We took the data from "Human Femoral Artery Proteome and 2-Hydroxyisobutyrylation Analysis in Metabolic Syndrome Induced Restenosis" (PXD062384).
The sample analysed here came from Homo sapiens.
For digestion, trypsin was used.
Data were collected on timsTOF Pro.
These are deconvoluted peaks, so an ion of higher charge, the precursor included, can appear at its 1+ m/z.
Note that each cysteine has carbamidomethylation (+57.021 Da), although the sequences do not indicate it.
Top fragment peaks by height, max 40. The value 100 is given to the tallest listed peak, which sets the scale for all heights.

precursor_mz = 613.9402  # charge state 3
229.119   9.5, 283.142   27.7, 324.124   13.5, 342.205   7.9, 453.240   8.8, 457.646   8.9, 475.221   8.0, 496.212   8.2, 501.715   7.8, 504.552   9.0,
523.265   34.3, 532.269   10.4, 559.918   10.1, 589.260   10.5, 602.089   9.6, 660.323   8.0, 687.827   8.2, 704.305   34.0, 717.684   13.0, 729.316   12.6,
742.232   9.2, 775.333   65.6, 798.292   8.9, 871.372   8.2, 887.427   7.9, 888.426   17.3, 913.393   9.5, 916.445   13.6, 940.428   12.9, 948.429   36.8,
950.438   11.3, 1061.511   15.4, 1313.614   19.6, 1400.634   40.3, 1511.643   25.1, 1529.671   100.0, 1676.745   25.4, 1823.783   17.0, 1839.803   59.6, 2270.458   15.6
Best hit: YFESDHLGSGSHFSNR (99%)
Modified residues: none; Formula: C80H110N24O27; Mass error: +0.8 ppm; Bond coverage: 8 of 15; Protein: Uveal autoantigen with coiled-coil domains and ankyrin repeats (UACA, Q9BZF9); Location: 375-390; Protein's organism: Homo sapiens; Precursor neutral mass: 1838.799 Da; Stretches of unproven order: D5-H6, G8-S11, F13-R16
Fragment assignments:
229.119   9.5 <?>, 283.142   27.7 <a2>, 324.124   13.5 <?>, 342.205   7.9 <?>, 453.240   8.8 <?>, 457.646   8.9 <?>, 475.221   8.0 <?>, 496.212   8.2 <?>, 501.715   7.8 <?>, 504.552   9.0 <?>,
523.265   34.3 <y4>, 532.269   10.4 <?>, 559.918   10.1 <?>, 589.260   10.5 <?>, 602.089   9.6 <?>, 660.323   8.0 <y5>, 687.827   8.2 <?>, 704.305   34.0 <?>, 717.684   13.0 <?>, 729.316   12.6 <?>,
742.232   9.2 <?>, 775.333   65.6 <?>, 798.292   8.9 <?>, 871.372   8.2 <?>, 887.427   7.9 <?>, 888.426   17.3 <?>, 913.393   9.5 <?>, 916.445   13.6 <?>, 940.428   12.9 <?>, 948.429   36.8 <y9>,
950.438   11.3 <?>, 1061.511   15.4 <y10>, 1313.614   19.6 <y12>, 1400.634   40.3 <y13>, 1511.643   25.1 <?>, 1529.671   100.0 <y14>, 1676.745   25.4 <y15>, 1823.783   17.0 <?>, 1839.803   59.6 <precursor>, 2270.458   15.6 <?>